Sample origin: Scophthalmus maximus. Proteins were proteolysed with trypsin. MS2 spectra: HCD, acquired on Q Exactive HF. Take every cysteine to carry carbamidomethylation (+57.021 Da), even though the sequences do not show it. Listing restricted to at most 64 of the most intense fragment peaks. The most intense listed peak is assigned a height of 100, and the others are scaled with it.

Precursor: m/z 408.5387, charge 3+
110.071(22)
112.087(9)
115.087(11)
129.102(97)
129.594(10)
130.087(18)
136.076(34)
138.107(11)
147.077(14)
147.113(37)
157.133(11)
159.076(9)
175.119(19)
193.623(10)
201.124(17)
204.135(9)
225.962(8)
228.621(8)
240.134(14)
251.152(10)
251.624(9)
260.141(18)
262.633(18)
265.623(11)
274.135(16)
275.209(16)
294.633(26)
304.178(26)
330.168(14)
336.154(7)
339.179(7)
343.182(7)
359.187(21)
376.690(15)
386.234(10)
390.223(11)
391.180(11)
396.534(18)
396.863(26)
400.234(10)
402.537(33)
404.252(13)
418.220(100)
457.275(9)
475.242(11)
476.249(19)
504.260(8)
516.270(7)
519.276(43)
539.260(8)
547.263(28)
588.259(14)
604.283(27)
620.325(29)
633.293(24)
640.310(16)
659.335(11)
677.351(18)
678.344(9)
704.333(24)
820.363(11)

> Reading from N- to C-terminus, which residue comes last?
That is lysine (K).

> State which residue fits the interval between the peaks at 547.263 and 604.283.
It works out to 57.020, which fits glycine (G) (residue mass 57.021).

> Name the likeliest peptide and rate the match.
RFNEGTDEKK
Probability correct: 99%
Lower-ranked matches: none found

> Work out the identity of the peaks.
  112.087 immonium R-NH3
  129.102 y1-H2O
  129.594 y2-NH3 2+
  130.087 y1-NH3
  138.107 y2 2+
  147.113 y1
  159.076 int(GT)
  193.623 y3-H2O 2+
  251.624 y4-NH3 2+
  260.141 y4 2+
  265.623 b4-NH3 2+
  274.135 b4 2+
  275.209 y2
  304.178 b2
  330.168 y6-H2O 2+
  339.179 y6 2+
  386.234 y3-H2O
  390.223 a3
  402.537 p-H2O 3+
  404.252 y3
  418.220 b3
  519.276 y4
  539.260 b9 2+
  547.263 b4
  604.283 b5
  620.325 y5
  659.335 y6-H2O
  677.351 y6
  820.363 b7